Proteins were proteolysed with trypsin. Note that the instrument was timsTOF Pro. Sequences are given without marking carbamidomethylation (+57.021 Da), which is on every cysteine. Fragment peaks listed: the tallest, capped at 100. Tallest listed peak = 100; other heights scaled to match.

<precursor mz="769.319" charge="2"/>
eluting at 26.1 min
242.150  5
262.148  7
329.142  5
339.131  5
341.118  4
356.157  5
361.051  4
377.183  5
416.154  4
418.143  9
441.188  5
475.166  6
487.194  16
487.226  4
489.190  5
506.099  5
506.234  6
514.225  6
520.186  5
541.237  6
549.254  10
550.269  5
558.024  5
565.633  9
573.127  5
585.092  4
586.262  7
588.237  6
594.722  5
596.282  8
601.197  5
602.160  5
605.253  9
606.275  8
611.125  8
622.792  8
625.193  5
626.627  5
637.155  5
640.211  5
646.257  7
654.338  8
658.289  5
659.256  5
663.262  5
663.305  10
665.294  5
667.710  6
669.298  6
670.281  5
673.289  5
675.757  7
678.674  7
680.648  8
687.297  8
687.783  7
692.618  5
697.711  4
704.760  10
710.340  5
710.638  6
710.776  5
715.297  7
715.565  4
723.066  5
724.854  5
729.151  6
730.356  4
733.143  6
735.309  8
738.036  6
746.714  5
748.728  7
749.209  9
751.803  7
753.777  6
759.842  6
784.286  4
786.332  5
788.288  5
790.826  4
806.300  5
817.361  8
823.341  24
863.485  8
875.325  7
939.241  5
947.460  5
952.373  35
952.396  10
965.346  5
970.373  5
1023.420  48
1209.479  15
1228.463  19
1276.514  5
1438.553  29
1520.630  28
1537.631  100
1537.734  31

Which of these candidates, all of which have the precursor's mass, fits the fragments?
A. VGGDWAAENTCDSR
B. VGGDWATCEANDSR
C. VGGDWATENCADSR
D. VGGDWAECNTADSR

VGGDWAECNTADSR, listed as D. b and y ion matches: 11 for A, 11 for B, 11 for C and 15 for D.

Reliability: almost certain, 99%
Peaks accounted for: 1537.631 = precursor, 1023.420 = y9, 952.373 = y8, 1438.553 = y13, 823.341 = y7, 1209.479 = y10, 663.305 = y6, 549.254 = y5, 605.253 = y10^2+, 715.297 = b7, 875.325 = b8, 586.262 = b6, 262.148 = y2, 329.142 = b4, 710.776 = y13-H2O^2+, 377.183 = y3, 806.300 = y7-NH3, 1276.514 = b12, 416.154 = internal GGDW